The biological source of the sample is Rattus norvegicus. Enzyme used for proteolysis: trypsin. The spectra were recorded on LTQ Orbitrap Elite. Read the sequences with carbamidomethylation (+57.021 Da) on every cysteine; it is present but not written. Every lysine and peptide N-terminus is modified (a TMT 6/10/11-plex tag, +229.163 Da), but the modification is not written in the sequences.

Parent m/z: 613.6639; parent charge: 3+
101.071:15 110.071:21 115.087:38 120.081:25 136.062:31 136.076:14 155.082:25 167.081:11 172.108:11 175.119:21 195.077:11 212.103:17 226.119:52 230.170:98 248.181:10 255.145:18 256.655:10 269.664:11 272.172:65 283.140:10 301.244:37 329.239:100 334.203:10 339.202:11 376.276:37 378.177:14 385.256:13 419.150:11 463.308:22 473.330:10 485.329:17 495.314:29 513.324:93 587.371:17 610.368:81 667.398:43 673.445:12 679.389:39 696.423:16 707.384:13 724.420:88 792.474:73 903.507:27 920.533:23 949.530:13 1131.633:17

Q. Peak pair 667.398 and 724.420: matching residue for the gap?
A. Difference 57.022, in line with glycine (G) (residue mass 57.021).

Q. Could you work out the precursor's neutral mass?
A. That works out to 1837.970 Da: (m/z − 1.00728) × 3.

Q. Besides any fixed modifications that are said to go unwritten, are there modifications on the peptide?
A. Yes, the peptide has phosphorylation on S10.

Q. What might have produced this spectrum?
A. VPSPGGPQLS[Phospho]PQLPR
Certainty: 0.98

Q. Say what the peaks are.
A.
101.07 → Q immonium
155.08 → int. PG
175.12 → y1
212.10 → int. PGG
226.12 → int. PQ
230.17 → intact tag
255.15 → y2-NH3
272.17 → y2
283.14 → int. GPQ
301.24 → a1
329.24 → b1
339.20 → int. PQL
385.26 → y3
485.33 → a3
495.31 → b3-H2O
513.32 → b3
667.40 → b5
679.39 → y6-H3PO4
696.42 → a6
724.42 → b6
792.47 → y7-H3PO4
920.53 → y8-H3PO4
949.53 → b8
1131.63 → b10-H3PO4

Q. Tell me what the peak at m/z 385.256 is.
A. Assignment for m/z 385.256: y3, i.e. the last 3 residues (LPR), charge 1+.

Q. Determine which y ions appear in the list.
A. y1, y2 and y3.

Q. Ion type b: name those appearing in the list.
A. b1, b3, b5, b6 and b8.

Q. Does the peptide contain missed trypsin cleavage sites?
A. None were missed.